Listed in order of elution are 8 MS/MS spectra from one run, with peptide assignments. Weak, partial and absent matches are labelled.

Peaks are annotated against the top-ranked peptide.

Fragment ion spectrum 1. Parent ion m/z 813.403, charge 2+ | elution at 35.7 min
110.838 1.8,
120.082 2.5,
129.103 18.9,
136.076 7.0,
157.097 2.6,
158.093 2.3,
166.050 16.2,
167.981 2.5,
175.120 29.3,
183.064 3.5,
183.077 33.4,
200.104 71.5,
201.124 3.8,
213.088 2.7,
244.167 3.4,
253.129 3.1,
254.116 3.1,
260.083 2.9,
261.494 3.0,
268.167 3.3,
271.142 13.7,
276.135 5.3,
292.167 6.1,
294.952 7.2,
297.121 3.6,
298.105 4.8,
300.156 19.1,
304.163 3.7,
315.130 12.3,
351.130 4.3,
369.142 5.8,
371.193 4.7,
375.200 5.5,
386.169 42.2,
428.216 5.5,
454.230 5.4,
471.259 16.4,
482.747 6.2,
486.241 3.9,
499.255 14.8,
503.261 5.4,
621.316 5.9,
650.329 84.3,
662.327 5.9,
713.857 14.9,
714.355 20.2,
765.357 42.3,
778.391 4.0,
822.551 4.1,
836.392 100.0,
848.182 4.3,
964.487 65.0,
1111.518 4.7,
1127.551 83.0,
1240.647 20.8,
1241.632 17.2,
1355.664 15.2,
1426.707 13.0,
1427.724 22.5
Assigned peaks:
175.12,y1
304.16,y2
375.20,y3
503.26,y4
650.33,y5
765.36,y6
836.39,y7
964.49,y8
482.75,y8++
1127.55,y9
1240.65,y10
1355.66,y11
1426.71,y12
713.86,y12++
200.10,b2
271.14,b3
386.17,b4
499.26,b5
158.09,y1-NH3
183.08,b2-NH3
253.13,b3-H2O
254.12,b3-NH3
369.14,b4-NH3
471.26,a5
276.14,FQ internal
292.17,YK internal
300.16,ADI internal
315.13,QAD internal
428.22,QADI internal
120.08,imm. F
136.08,imm. Y
714.36,y12++ isotope
Suggested sequence: AQADIYKADFQAER (99%)

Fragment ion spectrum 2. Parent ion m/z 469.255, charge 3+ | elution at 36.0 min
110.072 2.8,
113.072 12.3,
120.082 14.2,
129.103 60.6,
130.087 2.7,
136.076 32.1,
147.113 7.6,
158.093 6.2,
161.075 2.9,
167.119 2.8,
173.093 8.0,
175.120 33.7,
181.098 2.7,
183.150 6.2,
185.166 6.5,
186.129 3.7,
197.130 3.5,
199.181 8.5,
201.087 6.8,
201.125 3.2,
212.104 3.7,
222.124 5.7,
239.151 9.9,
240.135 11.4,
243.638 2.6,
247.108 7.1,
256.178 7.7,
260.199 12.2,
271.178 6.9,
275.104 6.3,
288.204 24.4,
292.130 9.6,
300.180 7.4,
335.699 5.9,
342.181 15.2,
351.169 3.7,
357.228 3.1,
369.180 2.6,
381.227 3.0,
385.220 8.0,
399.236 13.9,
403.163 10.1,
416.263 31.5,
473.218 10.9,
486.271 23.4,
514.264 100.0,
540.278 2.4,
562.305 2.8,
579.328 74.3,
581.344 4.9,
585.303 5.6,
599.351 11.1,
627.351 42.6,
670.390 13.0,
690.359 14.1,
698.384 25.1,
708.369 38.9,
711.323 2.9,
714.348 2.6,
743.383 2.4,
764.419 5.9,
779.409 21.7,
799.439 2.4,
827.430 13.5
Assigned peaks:
175.12,y1
288.20,y2
416.26,y3
579.33,y4
708.37,y5
779.41,y6
256.18,b2
385.22,b3
514.26,b4
627.35,b5
698.38,b6
827.43,b7
158.09,y1-NH3
271.18,y2-NH3
399.24,y3-NH3
562.31,y4-NH3
690.36,y5-H2O
239.15,b2-NH3
357.23,a3
486.27,a4
599.35,a5
670.39,a6
799.44,a7
173.09,AE-CO internal
201.09,AE internal
292.13,YQ internal
136.08,imm. Y
Suggested sequence: VREEIAEYQLR (99%)

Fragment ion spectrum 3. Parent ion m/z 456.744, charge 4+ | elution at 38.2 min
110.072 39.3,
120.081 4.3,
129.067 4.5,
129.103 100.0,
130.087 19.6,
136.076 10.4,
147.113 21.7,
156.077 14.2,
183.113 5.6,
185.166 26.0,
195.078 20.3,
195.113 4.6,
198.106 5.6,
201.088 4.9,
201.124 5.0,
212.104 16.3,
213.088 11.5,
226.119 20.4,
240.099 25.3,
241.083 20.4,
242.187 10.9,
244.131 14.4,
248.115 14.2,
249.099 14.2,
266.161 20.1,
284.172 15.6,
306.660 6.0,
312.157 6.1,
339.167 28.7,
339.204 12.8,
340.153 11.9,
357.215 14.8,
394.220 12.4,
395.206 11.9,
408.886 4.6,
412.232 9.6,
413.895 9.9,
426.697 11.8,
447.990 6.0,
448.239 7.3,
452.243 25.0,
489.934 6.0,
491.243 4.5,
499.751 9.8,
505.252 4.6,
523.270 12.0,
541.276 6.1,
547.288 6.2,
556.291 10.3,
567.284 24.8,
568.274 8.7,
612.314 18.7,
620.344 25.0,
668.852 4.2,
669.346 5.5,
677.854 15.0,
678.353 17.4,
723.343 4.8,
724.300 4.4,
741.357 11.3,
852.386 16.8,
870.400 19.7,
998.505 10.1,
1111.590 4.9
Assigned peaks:
147.11,y1
284.17,y2
412.23,y3
541.28,y4
612.31,y5
306.66,y5++
741.36,y6
870.40,y7
998.51,y8
499.75,y8++
1111.59,y9
556.29,y9++
620.34,y10++
413.90,y10+++
677.85,y11++
452.24,y11+++
489.93,y12+++
129.10,y1-H2O
130.09,y1-NH3
266.16,y2-H2O
394.22,y3-H2O
395.21,y3-NH3
198.11,y3-NH3++
523.27,y4-H2O
723.34,y6-H2O
852.39,y7-H2O
426.70,y7-H2O++
491.24,y8-NH3++
547.29,y9-H2O++
668.85,y11-H2O++
669.35,y11-NH3++
240.10,b2-H2O
241.08,b2-NH3
339.17,b3-H2O
340.15,b3-NH3
567.28,b5-H2O
201.09,EA internal
242.19,KL internal
244.13,DK internal
357.22,IDK internal
110.07,imm. H
678.35,y11++ isotope
Suggested sequence: QEVIDKLKEEAEQHK (99%)

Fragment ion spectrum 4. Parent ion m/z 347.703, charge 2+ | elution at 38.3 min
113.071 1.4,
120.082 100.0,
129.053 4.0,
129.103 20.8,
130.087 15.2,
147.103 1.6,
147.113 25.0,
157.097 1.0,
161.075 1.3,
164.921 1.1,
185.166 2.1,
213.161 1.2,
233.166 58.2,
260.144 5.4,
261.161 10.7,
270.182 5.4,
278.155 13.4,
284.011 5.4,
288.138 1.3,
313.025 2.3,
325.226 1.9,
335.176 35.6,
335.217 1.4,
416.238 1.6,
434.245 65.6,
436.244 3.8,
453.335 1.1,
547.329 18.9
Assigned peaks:
147.11,y1
278.16,y2
335.18,y3
434.25,y4
547.33,y5
261.16,b2
129.10,y1-H2O
130.09,y1-NH3
260.14,y2-H2O
416.24,y4-H2O
233.17,a2
157.10,VG internal
185.17,LV-CO internal
213.16,LV internal
270.18,LVG internal
288.14,VGM internal
120.08,imm. F
Suggested sequence: FLVGMK (99%)

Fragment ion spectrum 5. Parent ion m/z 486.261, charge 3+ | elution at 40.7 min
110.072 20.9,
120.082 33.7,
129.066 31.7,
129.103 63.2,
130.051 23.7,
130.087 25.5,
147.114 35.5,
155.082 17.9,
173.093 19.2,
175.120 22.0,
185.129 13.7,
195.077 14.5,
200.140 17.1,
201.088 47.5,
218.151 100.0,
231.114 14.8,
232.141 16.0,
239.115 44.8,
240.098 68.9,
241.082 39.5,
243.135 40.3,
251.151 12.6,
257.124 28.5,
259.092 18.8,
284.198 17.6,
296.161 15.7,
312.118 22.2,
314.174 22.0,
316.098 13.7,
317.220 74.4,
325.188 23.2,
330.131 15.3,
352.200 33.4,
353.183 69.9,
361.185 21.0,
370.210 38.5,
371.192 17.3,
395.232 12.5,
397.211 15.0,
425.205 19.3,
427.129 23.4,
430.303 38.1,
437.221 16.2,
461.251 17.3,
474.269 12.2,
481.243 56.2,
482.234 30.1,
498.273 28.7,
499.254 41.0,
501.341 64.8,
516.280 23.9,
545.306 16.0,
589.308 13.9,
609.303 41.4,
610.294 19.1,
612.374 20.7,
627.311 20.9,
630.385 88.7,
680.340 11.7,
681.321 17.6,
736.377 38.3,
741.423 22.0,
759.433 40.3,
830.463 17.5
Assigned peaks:
147.11,y1
218.15,y2
317.22,y3
430.30,y4
501.34,y5
630.39,y6
759.43,y7
830.46,y8
257.12,b2
370.21,b3
499.25,b4
627.31,b5
129.10,y1-H2O
130.09,y1-NH3
200.14,y2-H2O
612.37,y6-H2O
741.42,y7-H2O
239.12,b2-H2O
240.10,b2-NH3
352.20,b3-H2O
353.18,b3-NH3
481.24,b4-H2O
609.30,b5-H2O
680.34,b6-H2O
681.32,b6-NH3
173.09,AE-CO internal
185.13,AL internal
201.09,AE internal
241.08,EE-H2O internal
243.14,LQ(+0.98) internal
259.09,EE internal
284.20,ALV internal
296.16,EAL-H2O internal
312.12,AEE-H2O internal
314.17,EAL internal
330.13,AEE internal
371.19,QLQ(+0.98) internal
Suggested sequence: QQLQ(+0.98)QAEEALVAK (70%); else QQLQQ(+0.98)AEEALVAK (30%)
The fragments leave the site open.

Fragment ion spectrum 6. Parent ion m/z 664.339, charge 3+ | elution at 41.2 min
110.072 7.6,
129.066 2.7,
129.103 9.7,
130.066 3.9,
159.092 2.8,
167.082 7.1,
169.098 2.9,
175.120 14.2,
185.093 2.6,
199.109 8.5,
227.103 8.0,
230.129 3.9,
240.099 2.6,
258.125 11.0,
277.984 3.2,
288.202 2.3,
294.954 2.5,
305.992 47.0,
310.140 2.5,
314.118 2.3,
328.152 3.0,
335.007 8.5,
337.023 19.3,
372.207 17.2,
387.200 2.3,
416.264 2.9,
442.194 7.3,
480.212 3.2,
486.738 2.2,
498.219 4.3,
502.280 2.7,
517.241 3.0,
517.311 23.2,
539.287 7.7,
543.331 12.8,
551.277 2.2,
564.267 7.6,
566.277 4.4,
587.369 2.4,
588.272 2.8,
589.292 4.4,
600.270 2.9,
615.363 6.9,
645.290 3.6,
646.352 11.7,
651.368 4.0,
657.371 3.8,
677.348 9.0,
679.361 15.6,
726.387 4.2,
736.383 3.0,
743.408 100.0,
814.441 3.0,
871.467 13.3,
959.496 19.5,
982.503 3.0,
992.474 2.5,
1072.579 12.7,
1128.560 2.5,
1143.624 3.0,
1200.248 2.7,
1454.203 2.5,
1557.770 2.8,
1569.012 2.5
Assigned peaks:
175.12,y1
416.26,y3
517.31,y4
646.35,y5
743.41,y6
372.21,y6++
814.44,y7
871.47,y8
1128.56,y10
169.10,b2
566.28,b5
679.36,b6
589.29,b11++
726.39,y6-NH3
982.50,y9-NH3
502.28,b5-CH4SO
615.36,b6-CH4SO
651.37,a6
129.07,GA internal
167.08,PS-H2O internal
185.09,PS internal
199.11,PE-CO internal
227.10,PE internal
310.14,PET-H2O internal
328.15,PET internal
442.19,PSEQ internal
110.07,imm. H
Suggested sequence: PAM(+15.99)LHLPSEQGAPETLQR (99%)

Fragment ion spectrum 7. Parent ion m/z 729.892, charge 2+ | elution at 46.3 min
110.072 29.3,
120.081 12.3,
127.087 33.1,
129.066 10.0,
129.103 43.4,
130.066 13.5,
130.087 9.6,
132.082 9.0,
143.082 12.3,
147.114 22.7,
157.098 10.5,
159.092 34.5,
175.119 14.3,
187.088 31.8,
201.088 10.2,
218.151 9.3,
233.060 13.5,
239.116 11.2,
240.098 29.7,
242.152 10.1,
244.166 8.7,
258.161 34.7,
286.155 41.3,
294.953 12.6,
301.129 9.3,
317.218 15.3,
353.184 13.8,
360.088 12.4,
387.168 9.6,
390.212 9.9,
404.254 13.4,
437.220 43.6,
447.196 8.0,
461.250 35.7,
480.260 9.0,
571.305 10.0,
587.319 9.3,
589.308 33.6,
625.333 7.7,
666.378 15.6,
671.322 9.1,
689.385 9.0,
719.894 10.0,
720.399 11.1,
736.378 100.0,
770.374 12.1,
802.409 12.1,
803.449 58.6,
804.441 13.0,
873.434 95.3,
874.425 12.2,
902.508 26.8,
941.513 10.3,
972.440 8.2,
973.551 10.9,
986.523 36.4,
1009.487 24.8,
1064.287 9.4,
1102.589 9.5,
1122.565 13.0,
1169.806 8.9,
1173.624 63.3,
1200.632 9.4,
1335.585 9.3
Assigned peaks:
147.11,y1
317.22,y3
404.25,y4
666.38,y6
803.45,y7
902.51,y8
973.55,y9
1102.59,y10
1173.62,y11
587.32,y11++
286.16,b2
129.10,y1-H2O
130.09,y1-NH3
258.16,a2
387.17,WAE internal
110.07,imm. H
159.09,imm. W
Suggested sequence: VWAEAVHYVSGLK (99%)

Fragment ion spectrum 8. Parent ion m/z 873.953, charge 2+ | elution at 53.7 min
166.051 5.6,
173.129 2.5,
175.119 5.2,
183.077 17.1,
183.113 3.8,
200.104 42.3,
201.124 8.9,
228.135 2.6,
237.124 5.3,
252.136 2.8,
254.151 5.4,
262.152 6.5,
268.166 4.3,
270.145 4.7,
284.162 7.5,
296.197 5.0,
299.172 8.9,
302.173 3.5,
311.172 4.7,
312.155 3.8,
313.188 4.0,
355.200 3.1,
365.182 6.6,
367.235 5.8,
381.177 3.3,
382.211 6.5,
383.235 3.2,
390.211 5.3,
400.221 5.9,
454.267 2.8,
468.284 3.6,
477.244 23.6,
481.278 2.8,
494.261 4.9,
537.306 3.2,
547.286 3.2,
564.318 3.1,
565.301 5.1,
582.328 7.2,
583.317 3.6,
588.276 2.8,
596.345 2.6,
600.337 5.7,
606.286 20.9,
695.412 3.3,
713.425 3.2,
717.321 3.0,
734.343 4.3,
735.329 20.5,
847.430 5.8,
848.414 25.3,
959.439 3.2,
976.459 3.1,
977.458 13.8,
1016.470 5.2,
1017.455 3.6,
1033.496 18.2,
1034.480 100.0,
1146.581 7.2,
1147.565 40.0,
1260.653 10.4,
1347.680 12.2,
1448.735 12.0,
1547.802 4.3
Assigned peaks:
175.12,y1
262.15,y2
390.21,y3
477.24,y4
606.29,y5
735.33,y6
848.41,y7
977.46,y8
1034.48,y9
1147.57,y10
1260.65,y11
1347.68,y12
1448.74,y13
1547.80,y14
200.10,b2
299.17,b3
400.22,b4
600.34,b6
713.43,b7
588.28,y5-H2O
717.32,y6-H2O
959.44,y8-H2O
1016.47,y9-H2O
1017.46,y9-NH3
183.08,b2-NH3
382.21,b4-H2O
582.33,b6-H2O
583.32,b6-NH3
695.41,b7-H2O
173.13,VT-CO internal
183.11,VT-H2O internal
201.12,VT internal
228.14,QV internal
284.16,TSL-H2O internal
302.17,TSL internal
Suggested sequence: AQVTSLLGELQ(+0.98)ESQSR (99%)

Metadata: The biological source of the sample is Homo sapiens. The protein sample was treated with trypsin for digestion. Fragmentation mode: HCD.